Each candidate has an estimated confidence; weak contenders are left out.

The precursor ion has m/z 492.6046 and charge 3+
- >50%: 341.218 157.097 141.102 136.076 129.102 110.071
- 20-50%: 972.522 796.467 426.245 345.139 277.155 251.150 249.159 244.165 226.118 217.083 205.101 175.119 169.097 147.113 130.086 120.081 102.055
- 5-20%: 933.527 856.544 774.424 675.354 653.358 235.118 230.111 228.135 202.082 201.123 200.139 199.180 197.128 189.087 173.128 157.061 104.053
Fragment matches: 175.119 = y1 +R, 675.354 = y5, 774.424 = y6 +V, 972.522 = y8 +PT, 277.155 = b2 +LY, 249.159 = a2, 110.071 = Imm-H, 136.076 = Imm-Y
Proposed sequence: LYVQPTVSLHYR
Match probability: 75%
Close rivals: anything else - 25%
Precursor neutral mass: 1474.792 Da

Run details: The study's record names Callithrix jacchus and Mus musculus. Sample conditions: health: normal; time: adult; extract: postsynaptic density fraction. The digest was prepared with trypsin. How were the spectra acquired? On Q Exactive HF-X, using HCD.